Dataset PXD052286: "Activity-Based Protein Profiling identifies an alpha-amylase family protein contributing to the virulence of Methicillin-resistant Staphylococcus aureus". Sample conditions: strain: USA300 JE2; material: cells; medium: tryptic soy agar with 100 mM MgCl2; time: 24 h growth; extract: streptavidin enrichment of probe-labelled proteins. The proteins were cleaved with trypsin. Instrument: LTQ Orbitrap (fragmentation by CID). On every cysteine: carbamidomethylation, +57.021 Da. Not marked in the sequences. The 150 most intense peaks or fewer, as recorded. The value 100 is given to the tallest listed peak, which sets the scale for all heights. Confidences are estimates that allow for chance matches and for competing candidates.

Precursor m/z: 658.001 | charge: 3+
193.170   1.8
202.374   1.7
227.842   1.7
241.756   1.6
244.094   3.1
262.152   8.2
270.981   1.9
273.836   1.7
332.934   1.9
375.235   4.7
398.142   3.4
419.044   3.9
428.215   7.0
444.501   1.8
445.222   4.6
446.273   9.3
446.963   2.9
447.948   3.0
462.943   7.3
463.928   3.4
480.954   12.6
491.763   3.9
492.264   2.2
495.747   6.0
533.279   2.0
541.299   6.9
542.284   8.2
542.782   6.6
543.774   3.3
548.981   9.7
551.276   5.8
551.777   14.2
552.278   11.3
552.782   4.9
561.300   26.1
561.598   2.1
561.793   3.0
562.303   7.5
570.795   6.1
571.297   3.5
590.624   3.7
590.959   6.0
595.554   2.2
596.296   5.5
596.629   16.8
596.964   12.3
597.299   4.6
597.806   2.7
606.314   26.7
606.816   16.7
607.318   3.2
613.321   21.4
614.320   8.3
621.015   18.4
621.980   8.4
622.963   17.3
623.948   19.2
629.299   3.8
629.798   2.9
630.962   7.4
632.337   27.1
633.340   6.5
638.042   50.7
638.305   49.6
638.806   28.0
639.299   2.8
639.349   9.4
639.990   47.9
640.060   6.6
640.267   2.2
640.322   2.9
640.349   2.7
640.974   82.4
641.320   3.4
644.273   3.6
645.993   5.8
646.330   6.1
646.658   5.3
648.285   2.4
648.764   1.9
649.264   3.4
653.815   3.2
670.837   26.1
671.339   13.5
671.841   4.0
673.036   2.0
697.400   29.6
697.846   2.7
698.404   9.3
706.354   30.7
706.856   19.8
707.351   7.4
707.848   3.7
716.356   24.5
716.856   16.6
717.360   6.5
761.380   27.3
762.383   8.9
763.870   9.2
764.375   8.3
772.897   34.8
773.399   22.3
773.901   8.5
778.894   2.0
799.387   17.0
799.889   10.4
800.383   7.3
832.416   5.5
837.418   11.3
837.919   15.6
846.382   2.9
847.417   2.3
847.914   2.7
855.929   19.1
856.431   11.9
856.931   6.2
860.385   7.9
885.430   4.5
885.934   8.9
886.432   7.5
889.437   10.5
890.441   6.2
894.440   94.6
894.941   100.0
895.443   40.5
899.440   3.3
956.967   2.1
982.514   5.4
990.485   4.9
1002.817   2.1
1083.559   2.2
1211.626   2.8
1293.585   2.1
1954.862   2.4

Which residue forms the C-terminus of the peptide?
Arginine, symbol R.

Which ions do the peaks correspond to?
y2 262.152
y3 375.235
y4 446.273
y5 561.300
y6 632.337
y7 761.380
y8 832.416
y9 889.437
y9 2+ 445.222
y10 990.485
y10 2+ 495.747
y13 2+ 638.305
y14 2+ 716.356
y15 2+ 772.897
y16 2+ 837.418
y17 2+ 894.440
y17 3+ 596.629
b4 428.215
b5 541.299
b6 697.400
b9 982.514
b9 2+ 491.763
b10 1083.559
b10 2+ 542.284
b11 2+ 570.795
b12 1211.626
b12 2+ 606.314
b13 2+ 670.837
b14 2+ 706.354
b15 2+ 763.870
b16 2+ 799.387
b17 2+ 855.929
b18 2+ 899.440
y13-H2O 2+ 629.299
y17-H2O 2+ 885.430
y17-NH3 2+ 885.934
b10-H2O 2+ 533.279
b11-H2O 2+ 561.793
b14-NH3 2+ 697.846
b17-NH3 2+ 847.417
NE internal 244.094
b9 2+ iso1 492.264
b10 2+ iso1 542.782
y5 iso1 562.303
b11 2+ iso1 571.297
y17 3+ iso1 596.964
y17 3+ iso2 597.299
b12 2+ iso1 606.816
b12 2+ iso2 607.318
y13-H2O 2+ iso1 629.798
y6 iso1 633.340
y13 2+ iso1 638.806
b13 2+ iso1 671.339
b13 2+ iso2 671.841
b6 iso1 698.404
b14 2+ iso1 706.856
y14 2+ iso1 716.856
y14 2+ iso2 717.360
y7 iso1 762.383
b15 2+ iso1 764.375
y15 2+ iso1 773.399
y15 2+ iso2 773.901
b16 2+ iso1 799.889
y16 2+ iso1 837.919
b17-NH3 2+ iso1 847.914
b17 2+ iso1 856.431
b17 2+ iso2 856.931
y17-NH3 2+ iso1 886.432
y9 iso1 890.441
y17 2+ iso1 894.941
y17 2+ iso2 895.443

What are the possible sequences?
* AINEIRPGMTGAEADAISR	confident